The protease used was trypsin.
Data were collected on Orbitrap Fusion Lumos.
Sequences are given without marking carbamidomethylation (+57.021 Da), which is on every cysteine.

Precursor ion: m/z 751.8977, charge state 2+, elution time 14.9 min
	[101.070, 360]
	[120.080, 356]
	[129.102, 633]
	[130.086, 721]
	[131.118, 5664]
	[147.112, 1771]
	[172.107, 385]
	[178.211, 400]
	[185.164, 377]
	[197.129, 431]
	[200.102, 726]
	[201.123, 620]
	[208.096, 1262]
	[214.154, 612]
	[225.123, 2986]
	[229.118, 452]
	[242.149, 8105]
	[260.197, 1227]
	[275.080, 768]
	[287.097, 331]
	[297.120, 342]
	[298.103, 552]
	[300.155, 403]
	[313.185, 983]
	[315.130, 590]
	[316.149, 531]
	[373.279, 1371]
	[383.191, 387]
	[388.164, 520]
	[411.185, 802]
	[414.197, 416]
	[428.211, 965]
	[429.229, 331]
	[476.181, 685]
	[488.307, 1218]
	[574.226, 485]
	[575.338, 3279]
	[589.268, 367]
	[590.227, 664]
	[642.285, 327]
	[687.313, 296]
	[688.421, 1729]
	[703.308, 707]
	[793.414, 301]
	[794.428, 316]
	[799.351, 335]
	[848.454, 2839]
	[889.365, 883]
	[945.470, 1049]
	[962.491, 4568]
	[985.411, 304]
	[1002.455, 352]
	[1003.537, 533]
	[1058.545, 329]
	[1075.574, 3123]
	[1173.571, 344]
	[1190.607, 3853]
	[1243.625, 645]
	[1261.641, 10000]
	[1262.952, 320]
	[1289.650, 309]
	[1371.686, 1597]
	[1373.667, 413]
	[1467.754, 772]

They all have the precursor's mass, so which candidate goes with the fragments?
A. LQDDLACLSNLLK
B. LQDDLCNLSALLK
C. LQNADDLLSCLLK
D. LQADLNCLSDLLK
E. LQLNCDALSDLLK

Answer: D (LQADLNCLSDLLK).

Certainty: 0.99
Assigned peaks:
  1261.641 y11
  242.149 b2
  962.491 y8
  1190.607 y10
  575.338 y5
  1075.574 y9
  225.123 b2-NH3
  848.454 y7
  147.112 y1
  688.421 y6
  1371.686 y12-H2O
  373.279 y3
  260.197 y2
  488.307 y4
  945.470 y8-NH3
  313.185 b3
  428.211 b4
  411.185 b4-NH3
  275.080 internal-NC
  200.102 internal-QA
  130.086 y1-NH3
  476.181 internal-CLSD
  1243.625 y11-H2O
  129.102 y1-H2O
  201.123 internal-LS
  214.154 a2
  315.130 internal-QAD
  316.149 internal-LSD
  388.164 internal-LNC
  229.118 internal-DL
  414.197 internal-ADLN
  300.155 internal-ADL
  172.107 internal-QA-CO
  101.070 imm Q
  1173.571 y10-NH3
  1058.545 y9-NH3